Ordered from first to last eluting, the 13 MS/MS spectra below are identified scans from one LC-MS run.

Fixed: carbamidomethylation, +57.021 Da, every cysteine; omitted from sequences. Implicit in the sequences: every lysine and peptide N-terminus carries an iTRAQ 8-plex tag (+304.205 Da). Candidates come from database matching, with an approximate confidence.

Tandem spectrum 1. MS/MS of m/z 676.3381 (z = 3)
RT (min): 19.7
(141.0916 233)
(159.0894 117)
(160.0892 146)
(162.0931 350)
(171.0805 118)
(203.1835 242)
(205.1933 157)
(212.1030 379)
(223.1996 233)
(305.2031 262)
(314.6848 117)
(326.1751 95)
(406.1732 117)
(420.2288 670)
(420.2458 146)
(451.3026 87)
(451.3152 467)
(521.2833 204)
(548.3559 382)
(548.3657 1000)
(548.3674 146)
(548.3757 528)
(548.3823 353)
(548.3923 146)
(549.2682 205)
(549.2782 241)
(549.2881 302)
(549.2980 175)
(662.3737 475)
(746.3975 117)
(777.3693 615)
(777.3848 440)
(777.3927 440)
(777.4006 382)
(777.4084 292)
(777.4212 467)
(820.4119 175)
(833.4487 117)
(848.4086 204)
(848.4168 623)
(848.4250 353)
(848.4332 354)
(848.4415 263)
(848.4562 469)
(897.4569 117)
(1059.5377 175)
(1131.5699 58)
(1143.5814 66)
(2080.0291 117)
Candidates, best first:
  DEIDAPNASM(+15.99)DPK (almost certain)
Share of listed intensity explained: 20%
Taxon: Felis catus
Measured neutral mass: 2025.992 Da
Labelled peaks:
420.2458: b(1)
451.3152: y(1)
521.2833: a(2)
548.3674: y(2)
549.2782: b(2)
662.3737: b(3)
777.3927: b(4)
848.4332: b(5)
897.4569: y(5)
1059.5377: b(7)

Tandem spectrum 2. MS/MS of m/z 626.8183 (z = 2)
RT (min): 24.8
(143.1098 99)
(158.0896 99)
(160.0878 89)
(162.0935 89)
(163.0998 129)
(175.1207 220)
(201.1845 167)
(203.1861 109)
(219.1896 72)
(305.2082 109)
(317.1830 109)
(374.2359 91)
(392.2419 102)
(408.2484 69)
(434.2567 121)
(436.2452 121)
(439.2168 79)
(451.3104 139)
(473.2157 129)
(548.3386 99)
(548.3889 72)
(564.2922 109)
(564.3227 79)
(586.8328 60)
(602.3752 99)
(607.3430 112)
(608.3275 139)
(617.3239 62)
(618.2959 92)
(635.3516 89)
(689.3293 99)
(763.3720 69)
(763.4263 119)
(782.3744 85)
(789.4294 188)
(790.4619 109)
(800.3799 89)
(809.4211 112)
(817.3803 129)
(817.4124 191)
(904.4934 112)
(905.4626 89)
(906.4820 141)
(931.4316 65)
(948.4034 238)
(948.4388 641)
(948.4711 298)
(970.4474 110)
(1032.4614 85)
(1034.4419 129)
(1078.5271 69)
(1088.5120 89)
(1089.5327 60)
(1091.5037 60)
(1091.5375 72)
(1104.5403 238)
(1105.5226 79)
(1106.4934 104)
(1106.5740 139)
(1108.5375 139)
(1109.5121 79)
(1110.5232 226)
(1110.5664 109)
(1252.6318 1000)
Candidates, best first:
  MQAQWER (highly likely)
Share of listed intensity explained: 27%
Taxon: Felis catus
Measured neutral mass: 1251.622 Da
Labelled peaks:
158.0896: y(1)-NH3
175.1207: y(1)
436.2452: b(1)
473.2157: y(3)-NH3
564.3227: b(2)
607.3430: a(3)
618.2959: y(4)
635.3516: b(3)
689.3293: y(5)
800.3799: y(6)-NH3
817.3803: y(6)
1078.5271: b(6)
1252.6318: p

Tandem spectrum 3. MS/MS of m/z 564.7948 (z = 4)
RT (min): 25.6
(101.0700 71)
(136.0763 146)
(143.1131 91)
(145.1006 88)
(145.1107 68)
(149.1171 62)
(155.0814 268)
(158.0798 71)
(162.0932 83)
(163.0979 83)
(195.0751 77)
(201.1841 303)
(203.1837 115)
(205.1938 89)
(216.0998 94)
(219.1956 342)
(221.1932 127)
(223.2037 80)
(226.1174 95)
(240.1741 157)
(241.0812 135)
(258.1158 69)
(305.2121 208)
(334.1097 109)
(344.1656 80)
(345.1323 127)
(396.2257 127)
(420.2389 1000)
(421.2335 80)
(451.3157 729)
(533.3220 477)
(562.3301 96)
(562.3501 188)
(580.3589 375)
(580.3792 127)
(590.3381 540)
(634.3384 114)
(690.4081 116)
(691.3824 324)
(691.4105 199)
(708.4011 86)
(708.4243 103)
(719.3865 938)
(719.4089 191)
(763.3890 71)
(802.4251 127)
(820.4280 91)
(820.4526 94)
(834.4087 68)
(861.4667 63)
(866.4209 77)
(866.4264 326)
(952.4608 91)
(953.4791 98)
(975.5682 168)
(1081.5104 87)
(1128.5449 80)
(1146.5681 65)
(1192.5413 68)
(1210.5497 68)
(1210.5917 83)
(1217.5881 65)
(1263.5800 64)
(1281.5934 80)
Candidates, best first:
  DLGEM(+15.99)SQEAPGLQEK (almost certain)
Share of listed intensity explained: 58%
Taxon: Felis catus
Measured neutral mass: 2255.150 Da
Labelled peaks:
101.0700: immonium Q
155.0814: internal PG
226.1174: internal APG
305.2121: tag ion
396.2257: internal PGLQ
420.2389: b(1)
451.3157: y(1)
533.3220: b(2)
562.3501: a(3)
580.3589: y(2)
590.3381: b(3)
690.4081: y(3)-H2O
691.3824: y(3)-NH3
708.4243: y(3)
719.3865: b(4)
802.4251: b(5)-CH4SO
866.4209: b(5)
975.5682: y(6)
1081.5104: b(7)
1192.5413: b(8)-H2O
1210.5497: b(8)
1217.5881: b(9)-CH4SO
1263.5800: b(9)-H2O
1281.5934: b(9)

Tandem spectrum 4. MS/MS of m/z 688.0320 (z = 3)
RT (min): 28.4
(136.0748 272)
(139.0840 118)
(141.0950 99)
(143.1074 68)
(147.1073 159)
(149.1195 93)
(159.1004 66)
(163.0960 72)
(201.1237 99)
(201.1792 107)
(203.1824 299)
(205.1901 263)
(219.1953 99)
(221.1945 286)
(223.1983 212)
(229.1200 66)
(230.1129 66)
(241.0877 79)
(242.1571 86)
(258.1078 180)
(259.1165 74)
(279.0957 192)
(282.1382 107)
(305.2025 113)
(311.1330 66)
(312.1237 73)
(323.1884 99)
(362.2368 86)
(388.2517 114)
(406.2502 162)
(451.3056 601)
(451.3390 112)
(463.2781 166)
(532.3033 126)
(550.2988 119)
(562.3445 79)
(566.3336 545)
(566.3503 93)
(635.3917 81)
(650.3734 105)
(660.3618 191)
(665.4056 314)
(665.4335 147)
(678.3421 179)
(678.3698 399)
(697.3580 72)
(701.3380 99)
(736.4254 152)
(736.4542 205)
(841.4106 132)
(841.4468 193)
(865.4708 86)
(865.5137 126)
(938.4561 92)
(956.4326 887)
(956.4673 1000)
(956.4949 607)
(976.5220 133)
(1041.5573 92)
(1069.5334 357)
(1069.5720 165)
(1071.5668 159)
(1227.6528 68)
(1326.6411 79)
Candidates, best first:
  TGSQYDIQEAVDK (almost certain)
Share of listed intensity explained: 31%
Taxon: Felis catus
Measured neutral mass: 2061.074 Da
Labelled peaks:
136.0748: immonium Y
463.2781: b(2)
532.3033: b(3)-H2O
566.3503: y(2)
650.3734: a(4)
660.3618: b(4)-H2O
665.4056: y(3)
678.3698: b(4)
736.4542: y(4)
841.4468: b(5)
938.4561: b(6)-H2O
956.4673: b(6)
976.5220: y(6)-NH3
1069.5334: b(7)
1326.6411: b(9)

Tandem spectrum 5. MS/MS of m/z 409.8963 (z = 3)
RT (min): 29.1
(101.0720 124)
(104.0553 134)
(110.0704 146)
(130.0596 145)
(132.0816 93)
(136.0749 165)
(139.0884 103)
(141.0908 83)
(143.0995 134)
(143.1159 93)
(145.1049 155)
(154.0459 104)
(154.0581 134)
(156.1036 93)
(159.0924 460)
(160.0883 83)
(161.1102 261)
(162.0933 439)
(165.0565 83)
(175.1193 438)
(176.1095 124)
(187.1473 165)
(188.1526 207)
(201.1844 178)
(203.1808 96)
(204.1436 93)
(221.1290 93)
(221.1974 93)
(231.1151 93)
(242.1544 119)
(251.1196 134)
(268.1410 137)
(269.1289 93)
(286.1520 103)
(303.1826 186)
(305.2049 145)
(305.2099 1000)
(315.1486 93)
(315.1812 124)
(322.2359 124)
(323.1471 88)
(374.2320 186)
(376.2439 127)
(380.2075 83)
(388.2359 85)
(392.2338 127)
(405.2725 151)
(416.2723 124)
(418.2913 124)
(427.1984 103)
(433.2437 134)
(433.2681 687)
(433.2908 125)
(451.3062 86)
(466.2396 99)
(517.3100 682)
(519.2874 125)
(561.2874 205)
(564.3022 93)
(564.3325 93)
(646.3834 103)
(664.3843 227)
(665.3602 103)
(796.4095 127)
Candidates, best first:
  QMFTIQR (almost certain)
Share of listed intensity explained: 26%
Measured neutral mass: 1226.667 Da
Labelled peaks:
101.0720: immonium Q
104.0553: immonium M
175.1193: y(1)
286.1520: y(2)-NH3
303.1826: y(2)
405.2725: a(1)
433.2681: b(1)
517.3100: y(4)
564.3022: b(2)
664.3843: y(5)

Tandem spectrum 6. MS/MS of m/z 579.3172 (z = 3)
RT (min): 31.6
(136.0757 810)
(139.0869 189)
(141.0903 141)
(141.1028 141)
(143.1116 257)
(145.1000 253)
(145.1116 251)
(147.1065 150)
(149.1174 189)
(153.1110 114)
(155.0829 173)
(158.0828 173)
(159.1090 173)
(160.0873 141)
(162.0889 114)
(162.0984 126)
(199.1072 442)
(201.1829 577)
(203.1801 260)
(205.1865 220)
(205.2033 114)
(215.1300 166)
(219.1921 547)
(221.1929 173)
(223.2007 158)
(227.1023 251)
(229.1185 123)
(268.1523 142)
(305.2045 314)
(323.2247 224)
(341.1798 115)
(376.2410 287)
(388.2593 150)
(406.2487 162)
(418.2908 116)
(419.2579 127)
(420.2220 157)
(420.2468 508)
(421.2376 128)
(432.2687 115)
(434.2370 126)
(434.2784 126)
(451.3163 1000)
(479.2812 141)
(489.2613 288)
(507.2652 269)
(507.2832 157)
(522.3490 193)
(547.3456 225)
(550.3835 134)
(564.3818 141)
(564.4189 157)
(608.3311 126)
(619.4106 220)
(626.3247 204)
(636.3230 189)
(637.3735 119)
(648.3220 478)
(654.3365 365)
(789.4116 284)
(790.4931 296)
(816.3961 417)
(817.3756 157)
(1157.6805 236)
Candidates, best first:
  DSFYEPELK (almost certain)
Share of listed intensity explained: 21%
Taxon: Felis catus
Measured neutral mass: 1734.930 Da
Labelled peaks:
136.0757: immonium Y
451.3163: y(1)
489.2613: b(2)-H2O
507.2652: b(2)
636.3230: b(3)-H2O
654.3365: b(3)
790.4931: y(4)

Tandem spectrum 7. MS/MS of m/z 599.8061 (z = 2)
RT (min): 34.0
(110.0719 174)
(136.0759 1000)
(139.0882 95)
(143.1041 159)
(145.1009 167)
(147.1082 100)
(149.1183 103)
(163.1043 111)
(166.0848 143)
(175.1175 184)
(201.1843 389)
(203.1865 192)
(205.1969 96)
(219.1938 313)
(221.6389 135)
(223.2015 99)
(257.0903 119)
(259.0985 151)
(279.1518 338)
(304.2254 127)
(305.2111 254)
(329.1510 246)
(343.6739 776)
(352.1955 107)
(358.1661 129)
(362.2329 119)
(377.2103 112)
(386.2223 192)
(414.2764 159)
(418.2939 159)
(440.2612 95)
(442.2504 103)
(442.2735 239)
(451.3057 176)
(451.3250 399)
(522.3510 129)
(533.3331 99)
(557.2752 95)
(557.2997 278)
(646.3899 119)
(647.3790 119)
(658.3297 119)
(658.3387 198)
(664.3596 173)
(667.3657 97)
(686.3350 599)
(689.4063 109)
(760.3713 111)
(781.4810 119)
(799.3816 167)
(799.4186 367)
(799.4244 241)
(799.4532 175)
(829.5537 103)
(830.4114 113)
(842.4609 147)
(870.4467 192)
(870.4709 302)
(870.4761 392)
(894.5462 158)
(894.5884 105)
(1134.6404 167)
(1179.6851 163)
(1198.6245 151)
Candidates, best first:
  HDELAYF (almost certain)
Share of listed intensity explained: 30%
Taxon: Felis catus
Measured neutral mass: 1197.598 Da
Labelled peaks:
110.0719: immonium H
136.0759: immonium Y
166.0848: y(1)
305.2111: tag ion
329.1510: y(2)
414.2764: a(1)
442.2735: b(1)
557.2997: b(2)
658.3387: a(3)
686.3350: b(3)
799.4244: b(4)
870.4709: b(5)

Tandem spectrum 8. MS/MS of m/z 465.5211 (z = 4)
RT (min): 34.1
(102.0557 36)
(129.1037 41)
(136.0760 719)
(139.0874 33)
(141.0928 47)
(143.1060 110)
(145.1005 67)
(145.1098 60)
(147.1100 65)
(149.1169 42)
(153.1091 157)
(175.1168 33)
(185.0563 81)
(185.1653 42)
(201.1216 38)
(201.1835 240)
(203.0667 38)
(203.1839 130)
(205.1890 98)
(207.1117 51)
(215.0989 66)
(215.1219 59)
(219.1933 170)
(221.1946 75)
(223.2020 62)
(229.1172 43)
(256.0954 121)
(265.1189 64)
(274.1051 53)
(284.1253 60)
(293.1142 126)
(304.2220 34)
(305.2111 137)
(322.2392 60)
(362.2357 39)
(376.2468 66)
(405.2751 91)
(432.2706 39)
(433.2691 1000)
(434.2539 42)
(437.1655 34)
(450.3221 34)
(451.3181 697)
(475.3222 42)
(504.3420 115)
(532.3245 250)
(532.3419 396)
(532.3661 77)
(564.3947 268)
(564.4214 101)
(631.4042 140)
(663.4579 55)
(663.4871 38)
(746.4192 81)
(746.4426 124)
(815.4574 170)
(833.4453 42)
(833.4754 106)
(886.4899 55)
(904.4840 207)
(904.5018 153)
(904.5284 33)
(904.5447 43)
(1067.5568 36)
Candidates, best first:
  QVVDSAYEVIK (almost certain)
Share of listed intensity explained: 60%
Taxon: Felis catus
Measured neutral mass: 1858.055 Da
Labelled peaks:
102.0557: immonium E
136.0760: immonium Y
185.0563: internal DS-H2O
201.1216: internal EV-CO
203.0667: internal DS
229.1172: internal EV
265.1189: internal YE-CO
293.1142: internal YE
305.2111: tag ion
405.2751: a(1)
433.2691: b(1)
437.1655: internal DSAY
451.3181: y(1)
504.3420: a(2)
532.3419: b(2)
564.3947: y(2)
631.4042: b(3)
663.4579: y(3)
746.4426: b(4)
815.4574: b(5)-H2O
833.4754: b(5)
886.4899: b(6)-H2O
904.5018: b(6)
1067.5568: b(7)

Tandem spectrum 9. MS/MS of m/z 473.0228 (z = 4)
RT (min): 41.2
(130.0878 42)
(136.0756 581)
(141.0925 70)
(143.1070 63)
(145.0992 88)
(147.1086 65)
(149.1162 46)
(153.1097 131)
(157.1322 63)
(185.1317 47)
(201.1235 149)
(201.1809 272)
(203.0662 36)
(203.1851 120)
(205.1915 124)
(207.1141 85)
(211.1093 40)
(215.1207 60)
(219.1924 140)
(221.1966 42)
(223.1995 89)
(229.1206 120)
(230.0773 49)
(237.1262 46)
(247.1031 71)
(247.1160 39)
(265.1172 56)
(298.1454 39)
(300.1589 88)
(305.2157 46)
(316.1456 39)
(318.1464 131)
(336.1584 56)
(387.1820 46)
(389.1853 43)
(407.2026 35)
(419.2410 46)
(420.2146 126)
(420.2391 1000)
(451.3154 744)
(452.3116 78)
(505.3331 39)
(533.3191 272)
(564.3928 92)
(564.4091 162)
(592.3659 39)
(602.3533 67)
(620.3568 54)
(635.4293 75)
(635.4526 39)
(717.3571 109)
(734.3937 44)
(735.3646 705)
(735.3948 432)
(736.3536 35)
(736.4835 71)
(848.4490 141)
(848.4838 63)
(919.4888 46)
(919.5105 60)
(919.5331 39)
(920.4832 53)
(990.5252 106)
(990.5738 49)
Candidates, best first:
  DLSDLAAYTALK (almost certain)
Share of listed intensity explained: 49%
Taxon: Felis catus
Measured neutral mass: 1888.062 Da
Labelled peaks:
136.0756: immonium Y
201.1235: internal LS
203.0662: internal SD
265.1172: internal YT
420.2391: b(1)
451.3154: y(1)
505.3331: a(2)
533.3191: b(2)
564.4091: y(2)
592.3659: a(3)
602.3533: b(3)-H2O
620.3568: b(3)
635.4293: y(3)
735.3948: b(4)
736.4835: y(4)
919.5105: b(6)
990.5252: b(7)

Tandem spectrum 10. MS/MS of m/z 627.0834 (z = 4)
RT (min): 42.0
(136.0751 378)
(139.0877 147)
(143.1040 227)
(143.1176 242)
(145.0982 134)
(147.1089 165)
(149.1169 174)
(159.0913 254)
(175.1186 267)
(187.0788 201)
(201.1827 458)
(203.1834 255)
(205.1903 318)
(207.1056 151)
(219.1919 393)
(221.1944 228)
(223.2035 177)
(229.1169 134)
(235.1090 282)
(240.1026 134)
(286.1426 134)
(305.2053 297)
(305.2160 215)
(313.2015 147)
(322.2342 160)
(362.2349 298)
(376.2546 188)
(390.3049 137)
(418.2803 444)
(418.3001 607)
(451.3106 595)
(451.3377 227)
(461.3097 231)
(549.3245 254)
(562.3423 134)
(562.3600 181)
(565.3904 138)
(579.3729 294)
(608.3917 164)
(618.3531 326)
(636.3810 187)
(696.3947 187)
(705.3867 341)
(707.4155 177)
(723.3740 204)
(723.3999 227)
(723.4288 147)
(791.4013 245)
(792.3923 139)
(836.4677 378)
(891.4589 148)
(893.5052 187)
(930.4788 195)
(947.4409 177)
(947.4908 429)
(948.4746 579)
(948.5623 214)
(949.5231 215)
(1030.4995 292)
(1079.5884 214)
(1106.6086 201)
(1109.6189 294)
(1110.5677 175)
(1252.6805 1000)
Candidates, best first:
  IMSSIGEGIDFSQEQQK (almost certain)
Share of listed intensity explained: 22%
Taxon: Felis catus
Measured neutral mass: 2504.304 Da
Labelled peaks:
390.3049: a(1)
418.3001: b(1)
451.3106: y(1)
562.3423: y(2)-NH3
579.3729: y(2)
618.3531: b(3)-H2O
636.3810: b(3)
705.3867: b(4)-H2O
723.3999: b(4)
836.4677: y(4)
893.5052: b(6)
1079.5884: b(8)

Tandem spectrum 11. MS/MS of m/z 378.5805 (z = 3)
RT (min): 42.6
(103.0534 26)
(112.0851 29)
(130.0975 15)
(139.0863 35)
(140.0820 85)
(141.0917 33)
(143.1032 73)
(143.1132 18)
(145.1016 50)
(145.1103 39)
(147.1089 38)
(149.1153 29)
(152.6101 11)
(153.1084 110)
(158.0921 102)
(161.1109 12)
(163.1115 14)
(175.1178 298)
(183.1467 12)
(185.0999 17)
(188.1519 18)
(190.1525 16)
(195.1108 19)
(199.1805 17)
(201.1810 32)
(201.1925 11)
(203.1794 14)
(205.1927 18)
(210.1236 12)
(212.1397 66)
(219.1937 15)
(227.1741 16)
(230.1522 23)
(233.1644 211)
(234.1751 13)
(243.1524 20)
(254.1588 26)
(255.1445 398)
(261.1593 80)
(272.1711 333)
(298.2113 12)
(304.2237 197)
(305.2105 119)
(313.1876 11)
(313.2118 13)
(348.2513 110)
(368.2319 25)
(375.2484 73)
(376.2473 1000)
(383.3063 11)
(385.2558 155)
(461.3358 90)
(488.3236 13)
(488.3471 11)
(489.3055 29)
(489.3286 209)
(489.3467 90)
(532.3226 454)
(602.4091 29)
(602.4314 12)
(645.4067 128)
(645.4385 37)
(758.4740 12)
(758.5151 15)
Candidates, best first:
  ALLFIPR (almost certain)
Share of listed intensity explained: 73%
Taxon: Felis catus
Measured neutral mass: 1132.720 Da
Labelled peaks:
112.0851: immonium R-NH3
158.0921: y(1)-NH3
175.1178: y(1)
199.1805: internal LL-CO
227.1741: internal LL
233.1644: internal LF-CO
254.1588: y(2)-H2O
255.1445: y(2)-NH3
261.1593: internal LF
272.1711: y(2)
305.2105: tag ion
348.2513: a(1)
368.2319: y(3)-NH3
376.2473: b(1)
385.2558: y(3)
461.3358: a(2)
489.3286: b(2)
532.3226: y(4)
602.4091: b(3)
645.4067: y(5)

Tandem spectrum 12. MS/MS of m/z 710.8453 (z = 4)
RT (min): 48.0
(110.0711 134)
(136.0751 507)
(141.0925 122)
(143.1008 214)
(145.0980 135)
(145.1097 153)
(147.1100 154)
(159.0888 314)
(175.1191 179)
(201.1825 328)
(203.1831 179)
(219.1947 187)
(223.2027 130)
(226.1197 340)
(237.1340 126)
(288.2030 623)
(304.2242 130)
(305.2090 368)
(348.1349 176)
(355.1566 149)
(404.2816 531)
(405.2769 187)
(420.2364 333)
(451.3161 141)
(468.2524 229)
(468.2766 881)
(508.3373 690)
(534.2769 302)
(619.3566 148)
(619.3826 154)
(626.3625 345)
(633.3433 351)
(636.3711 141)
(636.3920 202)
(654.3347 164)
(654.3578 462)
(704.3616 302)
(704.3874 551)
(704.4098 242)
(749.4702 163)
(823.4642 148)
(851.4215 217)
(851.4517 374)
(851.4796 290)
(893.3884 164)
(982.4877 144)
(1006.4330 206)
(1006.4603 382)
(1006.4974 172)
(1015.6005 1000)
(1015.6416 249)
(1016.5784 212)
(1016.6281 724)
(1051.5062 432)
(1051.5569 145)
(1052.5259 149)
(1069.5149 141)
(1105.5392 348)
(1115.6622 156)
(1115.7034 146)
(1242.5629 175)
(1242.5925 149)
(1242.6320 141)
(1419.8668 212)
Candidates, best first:
  YWPQEAGEYAVHVLCNSEDIR (highly likely)
Share of listed intensity explained: 25%
Taxon: Felis catus
Measured neutral mass: 2839.352 Da
Labelled peaks:
110.0711: immonium H
136.0751: immonium Y
159.0888: immonium W
175.1191: y(1)
288.2030: y(2)
468.2766: b(1)
626.3625: a(2)
654.3578: b(2)
893.3884: y(7)
1006.4603: y(8)
1105.5392: y(9)
1242.5925: y(10)

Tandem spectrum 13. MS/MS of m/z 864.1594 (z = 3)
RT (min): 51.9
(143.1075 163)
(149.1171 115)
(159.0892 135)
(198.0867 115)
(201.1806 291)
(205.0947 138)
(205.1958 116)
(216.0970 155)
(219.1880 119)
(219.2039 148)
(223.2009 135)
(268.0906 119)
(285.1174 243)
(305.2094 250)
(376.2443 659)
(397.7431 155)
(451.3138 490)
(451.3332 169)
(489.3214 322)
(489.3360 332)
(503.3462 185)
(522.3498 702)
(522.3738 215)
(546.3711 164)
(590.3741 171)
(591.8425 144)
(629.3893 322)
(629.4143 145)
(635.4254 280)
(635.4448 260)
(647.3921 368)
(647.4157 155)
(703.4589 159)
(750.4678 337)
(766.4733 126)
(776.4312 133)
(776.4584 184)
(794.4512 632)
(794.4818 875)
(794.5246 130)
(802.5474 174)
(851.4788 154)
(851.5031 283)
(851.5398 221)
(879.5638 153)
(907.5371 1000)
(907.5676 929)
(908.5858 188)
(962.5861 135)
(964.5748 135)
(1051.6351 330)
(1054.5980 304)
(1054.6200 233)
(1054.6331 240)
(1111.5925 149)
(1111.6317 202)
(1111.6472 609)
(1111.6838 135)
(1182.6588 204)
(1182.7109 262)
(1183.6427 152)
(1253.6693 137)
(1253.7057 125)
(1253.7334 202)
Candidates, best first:
  AIGTFLFGAAASQSLTDIAK (almost certain)
Share of listed intensity explained: 48%
Taxon: Felis catus
Measured neutral mass: 2589.456 Da
Labelled peaks:
198.0867: internal SQ-H2O
205.0947: internal FG
216.0970: internal SQ
305.2094: tag ion
376.2443: b(1)
451.3138: y(1)
489.3360: b(2)
522.3498: y(2)
629.3893: b(4)-H2O
635.4448: y(3)
647.3921: b(4)
750.4678: y(4)
766.4733: a(5)
776.4584: b(5)-H2O
794.4818: b(5)
851.5031: y(5)
907.5676: b(6)
1051.6351: y(7)
1054.6200: b(7)
1111.6472: b(8)
1182.6588: b(9)
1253.7057: b(10)

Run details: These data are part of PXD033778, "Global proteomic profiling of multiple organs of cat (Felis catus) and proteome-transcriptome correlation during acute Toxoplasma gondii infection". The specimen is from Felis catus. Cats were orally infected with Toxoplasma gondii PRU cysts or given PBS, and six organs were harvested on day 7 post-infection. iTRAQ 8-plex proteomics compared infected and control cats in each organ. Enzyme used for proteolysis: trypsin. The data come from TripleTOF 5600.